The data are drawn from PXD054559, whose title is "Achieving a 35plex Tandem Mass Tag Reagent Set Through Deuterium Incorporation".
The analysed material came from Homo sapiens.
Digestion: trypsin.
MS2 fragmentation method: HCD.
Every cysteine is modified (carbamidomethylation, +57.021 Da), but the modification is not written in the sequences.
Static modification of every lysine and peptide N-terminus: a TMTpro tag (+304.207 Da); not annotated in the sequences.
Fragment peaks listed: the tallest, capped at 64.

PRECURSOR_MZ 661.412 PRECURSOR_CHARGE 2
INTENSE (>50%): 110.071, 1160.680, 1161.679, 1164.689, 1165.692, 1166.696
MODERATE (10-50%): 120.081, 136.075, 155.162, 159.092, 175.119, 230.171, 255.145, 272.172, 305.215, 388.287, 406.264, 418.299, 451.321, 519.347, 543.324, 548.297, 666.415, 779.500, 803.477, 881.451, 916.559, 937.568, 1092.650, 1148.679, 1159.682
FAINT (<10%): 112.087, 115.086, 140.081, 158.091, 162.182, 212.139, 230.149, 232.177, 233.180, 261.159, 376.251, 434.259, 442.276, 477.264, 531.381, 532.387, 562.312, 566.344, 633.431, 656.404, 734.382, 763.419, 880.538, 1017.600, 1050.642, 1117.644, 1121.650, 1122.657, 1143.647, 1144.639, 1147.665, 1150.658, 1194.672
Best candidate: TLFITGLPR (secure)
Molecular formula: C56[13C]7H105N13[15N]2O15
Calculated mass: 1320.8090 Da
Intensity explained: 28%
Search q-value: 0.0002
Species: Homo sapiens
Residues the ladder does not order: none
Ions assigned: 112.09 immonium R-NH3, 120.08 immonium F, 158.09 y1-NH3, 175.12 y1, 255.15 y2-NH3, 272.17 y2, 305.22 cleaved tag, 406.26 b1, 442.28 y4, 519.35 b2, 543.32 y5, 656.40 y6, 666.42 b3, 779.50 b4, 803.48 y7, 880.54 b5, 916.56 y8, 937.57 b6, 1050.64 b7